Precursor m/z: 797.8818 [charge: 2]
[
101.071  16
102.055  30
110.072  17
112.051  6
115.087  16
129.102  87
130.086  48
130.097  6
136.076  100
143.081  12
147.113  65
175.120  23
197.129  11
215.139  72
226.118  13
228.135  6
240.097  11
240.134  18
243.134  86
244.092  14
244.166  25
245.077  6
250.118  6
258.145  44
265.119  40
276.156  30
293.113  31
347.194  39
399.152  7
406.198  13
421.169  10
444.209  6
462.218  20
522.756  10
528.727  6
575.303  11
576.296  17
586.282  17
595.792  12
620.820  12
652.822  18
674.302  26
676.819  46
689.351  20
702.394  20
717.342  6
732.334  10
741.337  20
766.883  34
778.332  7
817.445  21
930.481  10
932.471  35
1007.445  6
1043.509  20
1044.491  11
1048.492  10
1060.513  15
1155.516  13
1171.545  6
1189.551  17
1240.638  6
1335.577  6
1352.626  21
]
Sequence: IEYEQDKNLDAEK
Chance of being right: 0.99
PTMs: none
Precursor mass error: -2.0 ppm
Bonds covered: 12 of 12
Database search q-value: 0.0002
Observed mass: 1593.749 Da
Fragment annotation: 147.113 (y1), 276.156 (y2), 347.194 (y3), 462.218 (y4), 575.303 (y5), 689.351 (y6), 817.445 (y7), 932.471 (y8), 1060.513 (y9), 1189.551 (y10), 1352.626 (y11), 676.819 (y11^2+), 741.337 (y12^2+), 243.134 (b2), 406.198 (b3), 778.332 (b6), 129.102 (y1-H2O), 130.086 (y1-NH3), 258.145 (y2-H2O), 444.209 (y4-H2O), 1043.509 (y9-NH3), 1171.545 (y10-H2O), 586.282 (y10-H2O^2+), 732.334 (y12-H2O^2+), 215.139 (a2), 228.135 (int. NL), 244.092 (int. QD), 265.119 (int. EY-CO), 293.113 (int. EY), 421.169 (int. YEQ), 101.071 (imm Q), 102.055 (imm E), 136.076 (imm Y)

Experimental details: Material from Drosophila melanogaster was analysed. Protease used: trypsin. These are HCD spectra acquired on Q Exactive.